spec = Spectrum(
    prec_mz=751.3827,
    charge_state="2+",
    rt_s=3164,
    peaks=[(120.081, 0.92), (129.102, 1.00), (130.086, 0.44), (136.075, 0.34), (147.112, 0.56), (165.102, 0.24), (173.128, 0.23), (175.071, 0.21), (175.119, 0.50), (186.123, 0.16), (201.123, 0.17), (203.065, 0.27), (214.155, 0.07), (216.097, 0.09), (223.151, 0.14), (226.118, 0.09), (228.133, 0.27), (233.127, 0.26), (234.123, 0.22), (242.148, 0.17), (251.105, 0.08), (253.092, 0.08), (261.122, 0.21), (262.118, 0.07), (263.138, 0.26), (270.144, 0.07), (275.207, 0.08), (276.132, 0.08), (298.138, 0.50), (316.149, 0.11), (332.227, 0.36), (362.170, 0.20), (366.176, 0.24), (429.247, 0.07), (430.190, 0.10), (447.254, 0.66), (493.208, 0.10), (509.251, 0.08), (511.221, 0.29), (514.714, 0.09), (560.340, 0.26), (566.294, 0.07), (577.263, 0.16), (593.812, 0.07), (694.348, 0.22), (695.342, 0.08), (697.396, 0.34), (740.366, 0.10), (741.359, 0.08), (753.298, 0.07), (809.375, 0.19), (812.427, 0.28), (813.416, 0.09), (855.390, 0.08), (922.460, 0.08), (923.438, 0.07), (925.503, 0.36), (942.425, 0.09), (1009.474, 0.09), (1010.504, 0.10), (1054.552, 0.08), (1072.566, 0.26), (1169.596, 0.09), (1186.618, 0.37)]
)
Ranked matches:
- DSINFLDHIN[Deamidated]GKK	99%
Modifications: deamidation on N10; Error: -4.3 ppm; Share of listed intensity explained: 65%; Bond coverage: 11 of 12; Protein match: Zinc finger matrin-type protein 2 (Zmat2, Q9CPW7); Protein positions: 91-103; Stretches of unproven order: D1-S2
Identified fragments: 120.081 [imm(F)], 129.102 [y1-H2O], 130.086 [y1-NH3], 147.112 [y1], 173.128 [internal SI-CO], 175.071 [a2], 186.123 [internal GK], 201.123 [internal SI], 203.065 [b2], 228.133 [internal IN], 234.123 [internal NF-CO], 253.092 [internal DH], 262.118 [internal NF], 275.207 [y2], 298.138 [b3-H2O], 316.149 [b3], 332.227 [y3], 366.176 [internal LDH], 429.247 [y4-H2O], 430.190 [b4], 447.254 [y4], 560.340 [y5], 577.263 [b5], 593.812 [y10++], 697.396 [y6], 812.427 [y7], 925.503 [y8], 942.425 [b8], 1072.566 [y9], 1169.596 [y10-NH3], 1186.618 [y10]

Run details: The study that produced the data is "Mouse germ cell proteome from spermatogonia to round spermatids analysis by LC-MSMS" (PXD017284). The sample was obtained from Mus musculus. Experimental condition: material: male germ cells; fraction: fraction 2. Cleavage enzyme: trypsin. These are HCD spectra acquired on Q Exactive HF.